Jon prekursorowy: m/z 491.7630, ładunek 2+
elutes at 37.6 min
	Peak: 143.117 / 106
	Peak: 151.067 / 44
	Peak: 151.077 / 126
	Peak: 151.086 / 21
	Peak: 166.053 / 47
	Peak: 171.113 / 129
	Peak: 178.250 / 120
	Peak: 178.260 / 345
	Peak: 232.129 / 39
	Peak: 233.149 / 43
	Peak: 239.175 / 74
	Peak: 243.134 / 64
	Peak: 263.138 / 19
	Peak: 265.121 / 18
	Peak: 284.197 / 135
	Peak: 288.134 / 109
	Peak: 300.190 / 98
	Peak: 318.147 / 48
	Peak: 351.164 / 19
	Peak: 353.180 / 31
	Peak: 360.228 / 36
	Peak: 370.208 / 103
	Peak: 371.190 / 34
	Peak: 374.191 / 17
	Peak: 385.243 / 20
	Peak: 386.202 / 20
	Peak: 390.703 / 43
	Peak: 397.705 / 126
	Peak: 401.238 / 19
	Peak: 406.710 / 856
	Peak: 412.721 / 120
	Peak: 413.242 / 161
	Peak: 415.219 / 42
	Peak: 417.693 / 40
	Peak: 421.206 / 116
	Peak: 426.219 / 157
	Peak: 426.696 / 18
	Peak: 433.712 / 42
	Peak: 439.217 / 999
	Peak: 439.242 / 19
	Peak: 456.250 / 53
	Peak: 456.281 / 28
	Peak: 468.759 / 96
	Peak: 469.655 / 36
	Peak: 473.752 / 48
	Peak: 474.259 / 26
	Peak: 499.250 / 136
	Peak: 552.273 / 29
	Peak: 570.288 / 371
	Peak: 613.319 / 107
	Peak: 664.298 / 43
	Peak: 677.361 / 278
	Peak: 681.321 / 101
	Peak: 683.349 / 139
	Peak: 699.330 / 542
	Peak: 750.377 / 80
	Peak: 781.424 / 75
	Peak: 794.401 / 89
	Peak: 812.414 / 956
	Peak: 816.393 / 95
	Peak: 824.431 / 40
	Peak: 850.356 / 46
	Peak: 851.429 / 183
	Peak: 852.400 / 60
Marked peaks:
143.117 → a2
171.113 → b2
233.149 → y2
243.134 → int(IE)
284.197 → b3
370.208 → y3
385.243 → a4
397.705 → y7-H2O^2
406.710 → y7^2
413.242 → b4
426.219 → b8^2
456.250 → y8^2
499.250 → y4
552.273 → y5-H2O
570.288 → y5
613.319 → b6
681.321 → y6-H2O
699.330 → y6
750.377 → b7
794.401 → y7-H2O
812.414 → y7
851.429 → b8
Peptide: AVIEAEHTL 99%
Modifications: none | Calculated mass: 981.5131 Da | Mass error: -1.7 ppm | Bond coverage: 8 of 8 | From protein: ATP-dependent RNA helicase A (DHX9, Q08211) | Residues: 828-836 | Species: Homo sapiens | Measured neutral mass: 981.511 Da

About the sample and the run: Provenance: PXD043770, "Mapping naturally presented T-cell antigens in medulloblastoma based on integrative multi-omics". Organism of origin: Homo sapiens. Conditions of this sample: material: brain tumor tissue; clinical group: medulloblastoma; extract: HLA class I immunoprecipitation (W6/32). The peptides were measured without protease digestion. MS2 spectra: CID, acquired on Orbitrap Fusion Lumos.